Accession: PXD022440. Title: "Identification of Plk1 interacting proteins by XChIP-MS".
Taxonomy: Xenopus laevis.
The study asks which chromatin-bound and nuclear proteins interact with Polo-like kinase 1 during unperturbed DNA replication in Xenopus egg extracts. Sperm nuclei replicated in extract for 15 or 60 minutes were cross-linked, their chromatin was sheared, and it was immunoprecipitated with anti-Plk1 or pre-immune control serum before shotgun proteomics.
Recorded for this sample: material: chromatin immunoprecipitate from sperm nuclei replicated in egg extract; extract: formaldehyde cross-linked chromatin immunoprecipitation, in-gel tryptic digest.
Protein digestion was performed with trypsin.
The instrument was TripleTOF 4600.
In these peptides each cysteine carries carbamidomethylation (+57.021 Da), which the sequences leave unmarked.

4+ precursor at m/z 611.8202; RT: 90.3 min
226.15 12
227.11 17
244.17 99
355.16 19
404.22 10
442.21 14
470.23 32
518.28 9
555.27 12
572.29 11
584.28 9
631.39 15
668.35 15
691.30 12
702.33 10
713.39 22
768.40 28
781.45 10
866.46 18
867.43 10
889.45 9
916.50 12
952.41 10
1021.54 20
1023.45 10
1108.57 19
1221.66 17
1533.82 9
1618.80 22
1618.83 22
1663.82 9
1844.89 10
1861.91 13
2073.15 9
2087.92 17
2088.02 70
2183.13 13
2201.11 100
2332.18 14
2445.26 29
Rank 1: IPEQSIILFHACAHNPTGVDPK (confidence 90%)
Mods: only the fixed ones
Calculated monoisotopic mass: 2443.2318 Da
Error: +8.1 ppm
Explained intensity: 53%
Bonds covered: 5 of 21
Measured neutral mass: 2443.252 Da
Order not shown by the fragments: I1-S5, L8-F9, H10-N15, P16-D20, P21-K22
Peak identities:
y2: 244.17
y7: 713.39
y13++: 702.33
y15: 1663.82
b5: 555.27
b7: 781.45
b15++: 866.46
b20: 2201.11
y2-H2O: 226.15
y19-NH3: 2088.02
y20-H2O++: 1108.57
int(PEQ): 355.16
int(PTGVD): 470.23